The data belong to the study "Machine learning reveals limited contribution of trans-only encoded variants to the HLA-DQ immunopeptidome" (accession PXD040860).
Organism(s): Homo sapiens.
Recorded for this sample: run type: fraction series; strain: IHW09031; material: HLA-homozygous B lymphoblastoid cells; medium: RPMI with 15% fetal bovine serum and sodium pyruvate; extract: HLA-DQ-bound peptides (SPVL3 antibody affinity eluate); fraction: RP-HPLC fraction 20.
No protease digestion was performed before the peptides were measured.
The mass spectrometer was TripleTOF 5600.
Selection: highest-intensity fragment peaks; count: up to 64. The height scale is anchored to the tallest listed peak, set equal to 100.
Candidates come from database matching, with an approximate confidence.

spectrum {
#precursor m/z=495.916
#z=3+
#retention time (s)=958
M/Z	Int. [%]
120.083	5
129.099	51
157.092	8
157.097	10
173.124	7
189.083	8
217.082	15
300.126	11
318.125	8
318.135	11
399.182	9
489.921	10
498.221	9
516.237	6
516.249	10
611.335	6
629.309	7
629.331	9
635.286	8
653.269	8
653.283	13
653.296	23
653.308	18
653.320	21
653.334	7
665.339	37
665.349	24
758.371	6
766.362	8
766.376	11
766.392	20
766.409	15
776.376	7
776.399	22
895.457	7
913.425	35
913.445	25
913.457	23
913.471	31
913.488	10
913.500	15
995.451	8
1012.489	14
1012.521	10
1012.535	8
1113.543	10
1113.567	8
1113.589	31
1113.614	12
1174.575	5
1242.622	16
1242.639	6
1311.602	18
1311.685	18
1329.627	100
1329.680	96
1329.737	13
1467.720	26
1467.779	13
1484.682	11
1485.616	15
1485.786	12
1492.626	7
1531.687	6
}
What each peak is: y5 at 653.296, y6 at 766.392, y7 at 913.457, y8 at 1012.521, y9 at 1113.567, y10 at 1242.622, y11 at 1329.627, y11^2 at 665.339, b2 at 157.097, y5-H2O at 635.286, y7-H2O at 895.457, y11-H2O at 1311.602, a2 at 129.099, p-H2O^3 at 489.921, internal SET at 318.125, immonium F at 120.083
Putative peptide: GVSETVFLPREDH [99%]
PTMs: none
Chemical formula: C65H100N18O22
Calculated monoisotopic mass: 1484.7260 Da
Intensity explained: 33%
Bonds covered: 7 of 12
Source protein: HLA class II histocompatibility antigen, DR alpha chain (HLA-DRA, P01903)
Organism: Homo sapiens
Precursor neutral mass: 1484.726 Da
Residues the ladder does not order: G1-V2, P9-H13